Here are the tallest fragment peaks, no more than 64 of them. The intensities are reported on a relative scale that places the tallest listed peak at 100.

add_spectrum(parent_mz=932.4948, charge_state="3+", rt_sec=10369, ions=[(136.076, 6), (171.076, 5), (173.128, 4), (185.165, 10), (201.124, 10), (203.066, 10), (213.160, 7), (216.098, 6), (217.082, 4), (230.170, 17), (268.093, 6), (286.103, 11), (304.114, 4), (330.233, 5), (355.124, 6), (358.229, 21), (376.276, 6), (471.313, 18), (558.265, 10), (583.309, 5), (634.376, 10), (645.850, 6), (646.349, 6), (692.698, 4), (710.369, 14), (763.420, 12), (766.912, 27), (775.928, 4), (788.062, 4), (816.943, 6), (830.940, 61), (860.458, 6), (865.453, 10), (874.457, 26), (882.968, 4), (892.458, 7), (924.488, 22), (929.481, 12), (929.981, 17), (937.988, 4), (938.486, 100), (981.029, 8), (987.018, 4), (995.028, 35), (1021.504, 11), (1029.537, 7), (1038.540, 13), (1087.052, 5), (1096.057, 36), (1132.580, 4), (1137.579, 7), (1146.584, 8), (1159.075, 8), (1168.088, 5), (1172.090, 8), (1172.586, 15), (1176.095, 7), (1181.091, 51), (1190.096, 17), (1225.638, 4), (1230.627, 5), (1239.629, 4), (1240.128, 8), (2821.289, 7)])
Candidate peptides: {"[TMT6plex]-QLYEEEIRELQSQISDTSVVLS": "90%"}
Chemical formula: C118[13C]4H200N29[15N]O44
Monoisotopic mass: 2794.4439 Da
Mass error: +6.7 ppm
Intensity explained: 79%
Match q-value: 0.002
Source protein: Keratin, type II cytoskeletal 8 (KRT8, P05787)
Species: Homo sapiens
Precursor neutral mass: 2794.463 Da
Order not fixed by the main ion series: I7-R8, V20-S22
Fragment assignments: 358.23 is b1 +[TMT6plex]-Q, 471.31 is b2 +L, 634.38 is b3 +Y, 763.42 is b4 +E, 892.46 is b5 +E, 1021.50 is b6 +E, 645.85 is b8^2 +IR, 710.37 is b9^2 +E, 766.91 is b10^2 +L, 830.94 is b11^2 +Q, 874.46 is b12^2 +S, 938.49 is b13^2 +Q, 995.03 is b14^2 +I, 1038.54 is b15^2 +S, 1096.06 is b16^2 +D, 1146.58 is b17^2 +T, 1190.10 is b18^2 +S, 1239.63 is b19^2 +V, 201.12 is y2-18, 865.45 is b12-18^2, 929.48 is b13-18^2, 929.98 is b13-17^2, 1029.54 is b15-18^2, 1087.05 is b16-18^2, 1137.58 is b17-18^2, 1181.09 is b18-18^2, 1230.63 is b19-18^2, 330.23 is a1, 185.17 is internal VL-28, 203.07 is internal SD, 213.16 is internal VL, 216.10 is internal QS, 217.08 is internal DT, 286.10 is internal SDT-18, 304.11 is internal SDT, 136.08 is Y immonium, 230.17 is whole tag, 646.35 is b8^2 13C, 1240.13 is b19^2 13C

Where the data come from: Taxonomy: Homo sapiens. Conditions of this sample: material: lung tissue; clinical group: never-smoker lung adenocarcinoma without EGFR or ALK alteration; extract: tryptic peptides, high-pH reversed-phase fraction, global proteome; fraction: 10. The digestion used trypsin. Acquired on Q Exactive with HCD.